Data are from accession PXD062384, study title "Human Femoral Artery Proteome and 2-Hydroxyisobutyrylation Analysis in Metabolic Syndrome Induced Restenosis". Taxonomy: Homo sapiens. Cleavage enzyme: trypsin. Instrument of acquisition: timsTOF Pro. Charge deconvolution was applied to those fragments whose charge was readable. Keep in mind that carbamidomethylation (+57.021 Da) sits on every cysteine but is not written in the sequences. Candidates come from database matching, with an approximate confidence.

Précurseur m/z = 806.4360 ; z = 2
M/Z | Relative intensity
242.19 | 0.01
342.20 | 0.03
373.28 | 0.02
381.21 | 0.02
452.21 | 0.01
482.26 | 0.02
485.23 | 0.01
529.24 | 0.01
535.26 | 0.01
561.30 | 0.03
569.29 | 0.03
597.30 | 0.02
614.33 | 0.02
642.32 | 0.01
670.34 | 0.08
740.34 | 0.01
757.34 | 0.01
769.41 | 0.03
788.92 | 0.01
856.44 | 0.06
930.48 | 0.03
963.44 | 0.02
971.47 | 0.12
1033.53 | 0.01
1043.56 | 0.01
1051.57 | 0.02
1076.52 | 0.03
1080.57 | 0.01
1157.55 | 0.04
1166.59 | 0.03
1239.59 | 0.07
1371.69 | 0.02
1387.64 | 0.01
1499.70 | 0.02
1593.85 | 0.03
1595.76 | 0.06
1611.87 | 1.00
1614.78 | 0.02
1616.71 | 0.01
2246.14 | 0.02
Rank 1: KLGFDEEGSLYILK (90%)
Theoretical neutral mass: 1610.8556 Da
Precursor mass error: +1.2 ppm
Cleavages seen: 6 of 13
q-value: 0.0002
From protein: Calsequestrin-2 (CASQ2, O14958)
Protein's organism: Homo sapiens
Fragment ions: 373.28 y3, 1051.57 y9, 1166.59 y10, 242.19 b2, 561.30 b5, 963.44 b9, 1076.52 b10, 1239.59 b11, 1611.87 prec